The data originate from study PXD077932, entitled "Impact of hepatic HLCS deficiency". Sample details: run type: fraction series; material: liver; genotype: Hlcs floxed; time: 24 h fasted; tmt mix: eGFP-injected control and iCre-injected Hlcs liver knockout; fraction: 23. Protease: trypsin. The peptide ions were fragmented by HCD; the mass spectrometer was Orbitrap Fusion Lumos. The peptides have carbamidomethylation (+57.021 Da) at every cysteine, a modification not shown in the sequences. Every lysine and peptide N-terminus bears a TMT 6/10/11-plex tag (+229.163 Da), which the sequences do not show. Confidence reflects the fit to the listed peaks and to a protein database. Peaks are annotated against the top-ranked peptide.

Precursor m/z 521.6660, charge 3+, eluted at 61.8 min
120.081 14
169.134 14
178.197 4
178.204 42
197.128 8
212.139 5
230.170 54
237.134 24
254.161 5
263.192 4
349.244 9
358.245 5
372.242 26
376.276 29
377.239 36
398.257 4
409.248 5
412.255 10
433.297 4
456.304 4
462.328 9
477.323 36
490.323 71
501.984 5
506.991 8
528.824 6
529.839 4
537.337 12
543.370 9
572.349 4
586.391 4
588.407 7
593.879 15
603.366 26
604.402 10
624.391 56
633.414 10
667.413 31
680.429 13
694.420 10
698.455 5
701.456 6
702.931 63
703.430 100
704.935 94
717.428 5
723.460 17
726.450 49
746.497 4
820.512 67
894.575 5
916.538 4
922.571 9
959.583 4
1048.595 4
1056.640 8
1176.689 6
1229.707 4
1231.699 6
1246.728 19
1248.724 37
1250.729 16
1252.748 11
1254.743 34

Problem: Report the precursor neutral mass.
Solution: 1561.976 Da, obtained as 3 × (m/z − 1.00728).

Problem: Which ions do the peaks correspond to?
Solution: 376.276 is y1 +K; 477.323 is y2 +T; 624.391 is y3 +F; 723.460 is y4 +V; 820.512 is y5 +P; 537.337 is y7^2 +PR; 593.879 is y8^2 +L; 377.239 is b1 +F; 490.323 is b2 +L; 372.242 is b4^2 +PR; 959.583 is y6-NH3; 1056.640 is y7-NH3; 528.824 is y7-NH3^2; 726.450 is b4-NH3; 412.255 is b5-NH3^2; 922.571 is b6-NH3; 349.244 is a1; 462.328 is a2; 120.081 is imm F; 230.170 is cleaved tag

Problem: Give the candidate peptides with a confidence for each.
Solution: FLPRPVFTK - confident, 99%

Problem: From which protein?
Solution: Glutathione S-transferase Mu 3 (Gstm3, P19639), residues 203 to 211.

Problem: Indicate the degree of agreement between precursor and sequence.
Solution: Theoretical m/z = 521.6656, thus error = +0.7 ppm.

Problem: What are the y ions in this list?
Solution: y1, y2, y3, y4, y5, y7 and y8.

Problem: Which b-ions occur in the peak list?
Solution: b1, b2 and b4.